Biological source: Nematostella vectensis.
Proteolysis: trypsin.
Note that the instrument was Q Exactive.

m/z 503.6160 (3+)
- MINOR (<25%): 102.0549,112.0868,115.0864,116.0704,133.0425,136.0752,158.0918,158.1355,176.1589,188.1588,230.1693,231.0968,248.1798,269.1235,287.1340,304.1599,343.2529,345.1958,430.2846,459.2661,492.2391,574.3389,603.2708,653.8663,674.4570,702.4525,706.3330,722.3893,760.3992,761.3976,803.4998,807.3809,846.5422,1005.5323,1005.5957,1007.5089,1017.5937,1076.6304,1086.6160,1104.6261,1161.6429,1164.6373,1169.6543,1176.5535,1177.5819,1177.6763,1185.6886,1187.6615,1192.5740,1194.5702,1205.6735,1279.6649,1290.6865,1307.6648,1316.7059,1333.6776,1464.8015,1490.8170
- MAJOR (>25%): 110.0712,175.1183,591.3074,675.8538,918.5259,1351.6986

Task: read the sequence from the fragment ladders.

A neutral mass of 1507.826 Da follows from the precursor at m/z 503.6160 with charge 3+.

Reading the y ions from the C-terminus, with water plus a proton (19.018) as the start:
y1 175.1183: +156.1005 = R
y2 304.1599: +129.0416 = E
y4 492.2391: +188.0792 = a mass that would fit G + M, or S + T
y5 591.3074: +99.0683 = V
y6 706.3330: +115.0256 = D
y7 807.3809: +101.0479 = T
y8 1164.6373: +357.2564 = K(+229.16)
Between the last y ion and the whole peptide (MH+): 344.20 = D with the terminal +229.16

b ions: N-terminus first, starting mass one proton (1.007):
b1 345.1958: +344.1885 = D with the terminal +229.16
b2 702.4525: +357.2567 = K(+229.16)
b3 803.4998: +101.0473 = T
b4 918.5259: +115.0261 = D
b5 1017.5937: +99.0678 = V
b6 1104.6261: +87.0324 = S
b7 1205.6735: +101.0474 = T
Step from the final b ion to the whole peptide (MH+ - H2O): 285.15 = a mass that would fit E + R, or V + W

Assigned peptide (tmt)-DK(tmt)TDVSTER, theoretical mass 1507.825 Da.

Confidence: 99%
Identified fragments: {"175.1183": "y1", "304.1599": "y2", "492.2391": "y4", "591.3074": "y5", "706.3330": "y6", "807.3809": "y7", "1164.6373": "y8", "345.1958": "b1", "702.4525": "b2", "803.4998": "b3", "918.5259": "b4", "1017.5937": "b5", "1104.6261": "b6", "1205.6735": "b7", "158.0918": "y1-NH3", "287.1340": "y2-NH3", "1086.6160": "b6-H2O", "1187.6615": "b7-H2O", "1316.7059": "b8-H2O", "674.4570": "a2", "1076.6304": "a6", "1177.6763": "a7", "231.0968": "internal-TE", "574.3389": "internal-K(tmt)TD", "102.0549": "immonium E", "112.0868": "immonium R-NH3", "230.1693": "cleaved tag"}